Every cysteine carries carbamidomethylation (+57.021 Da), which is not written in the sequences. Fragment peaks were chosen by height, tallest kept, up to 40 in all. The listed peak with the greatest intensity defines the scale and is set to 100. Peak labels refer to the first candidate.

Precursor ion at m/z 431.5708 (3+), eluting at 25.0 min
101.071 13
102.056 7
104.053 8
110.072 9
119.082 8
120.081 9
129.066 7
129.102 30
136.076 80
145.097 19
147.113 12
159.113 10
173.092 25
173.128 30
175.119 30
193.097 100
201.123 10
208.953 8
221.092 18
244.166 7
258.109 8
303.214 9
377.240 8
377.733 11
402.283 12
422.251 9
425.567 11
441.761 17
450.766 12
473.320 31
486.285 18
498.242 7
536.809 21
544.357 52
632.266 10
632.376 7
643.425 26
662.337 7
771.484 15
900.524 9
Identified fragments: y1+ +R = 175.119, y2+ +K = 303.214, y3+ +V = 402.283, y4+ +A = 473.320, y5+ +A = 544.357, y6+ +V = 643.425, y7+ +Q = 771.484, y8+ +E = 900.524, y8++ = 450.766, y9++ +A = 486.285, y10++ +T = 536.809, b2+ +GY = 221.092, y7-NH3++ = 377.733, y8-H2O++ = 441.761, b6-H2O+ = 632.266, a2+ = 193.097, parent-H2O+++ = 425.567, internal TA-CO = 145.097, internal TA = 173.092, internal EQ = 258.109, Q immonium = 101.071, E immonium = 102.056, Y immonium = 136.076
Assignment: GYTAEQVAAVKR, secure, 99%
Mods: none; Elemental formula: C56H93N17O18; Calculated monoisotopic mass: 1291.6884 Da; Precursor error: +1.6 ppm; Backbone bonds with an ion: 10 of 11

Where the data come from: Source organism: Homo sapiens. Sample conditions: strain: HEK293T; medium: DMEM with 10% fetal calf serum and 2 mM glutamine; method: Q Exactive, HCD, label-free. Digestion enzyme: trypsin. The peptide ions were fragmented by HCD.